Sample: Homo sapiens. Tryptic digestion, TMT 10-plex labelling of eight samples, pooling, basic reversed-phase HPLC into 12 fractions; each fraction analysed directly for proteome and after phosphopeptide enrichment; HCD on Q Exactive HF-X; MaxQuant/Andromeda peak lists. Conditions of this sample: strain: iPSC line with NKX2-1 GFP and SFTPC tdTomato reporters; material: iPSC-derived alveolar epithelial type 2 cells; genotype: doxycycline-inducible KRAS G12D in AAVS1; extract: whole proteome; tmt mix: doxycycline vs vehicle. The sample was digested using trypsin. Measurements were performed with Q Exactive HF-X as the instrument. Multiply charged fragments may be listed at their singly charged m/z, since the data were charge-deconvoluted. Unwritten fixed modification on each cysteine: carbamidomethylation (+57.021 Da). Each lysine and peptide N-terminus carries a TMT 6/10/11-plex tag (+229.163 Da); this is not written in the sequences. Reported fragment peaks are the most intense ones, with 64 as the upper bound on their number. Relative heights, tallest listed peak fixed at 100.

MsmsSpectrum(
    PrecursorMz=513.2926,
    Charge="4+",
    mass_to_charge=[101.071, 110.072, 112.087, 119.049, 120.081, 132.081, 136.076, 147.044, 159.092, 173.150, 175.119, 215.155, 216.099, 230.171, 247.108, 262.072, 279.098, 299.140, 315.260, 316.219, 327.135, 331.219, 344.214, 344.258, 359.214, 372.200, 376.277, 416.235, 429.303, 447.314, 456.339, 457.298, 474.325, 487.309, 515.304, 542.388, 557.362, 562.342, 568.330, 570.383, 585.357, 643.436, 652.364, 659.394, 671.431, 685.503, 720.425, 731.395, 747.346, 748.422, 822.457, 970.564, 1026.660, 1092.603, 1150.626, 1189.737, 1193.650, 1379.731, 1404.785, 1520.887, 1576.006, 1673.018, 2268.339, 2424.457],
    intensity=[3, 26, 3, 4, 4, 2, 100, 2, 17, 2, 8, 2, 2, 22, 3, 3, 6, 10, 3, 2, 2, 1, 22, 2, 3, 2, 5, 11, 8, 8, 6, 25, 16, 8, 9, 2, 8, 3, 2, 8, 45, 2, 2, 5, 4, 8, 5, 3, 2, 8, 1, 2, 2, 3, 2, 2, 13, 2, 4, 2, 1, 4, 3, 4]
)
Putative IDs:
  LLNTWTNRYPDAK (confidence 0.99)
Modified residues: only the fixed ones
Molecular formula: C88[13C]8H150N22[15N]2O25
Error: -0.0 ppm
Bond coverage: 10 of 12
Protein: DNA-dependent protein kinase catalytic subunit (PRKDC, P78527)
Taxon: Homo sapiens
Order not shown by the fragments: L1-L2, N7-R8
Fragment annotation: 112.087 [immonium R-17] | 136.076 [immonium Y] | 159.092 [immonium W] | 230.171 [whole tag] | 315.260 [a1] | 372.200 [internal TNR] | 376.277 [y1] | 429.303 [y2-18] | 447.314 [y2] | 456.339 [b2] | 542.388 [a3] | 562.342 [y3] | 570.383 [b3] | 643.436 [a4] | 659.394 [y4] | 671.431 [b4] | 822.457 [y5] | 1092.603 [y7] | 1193.650 [y8] | 1379.731 [y9]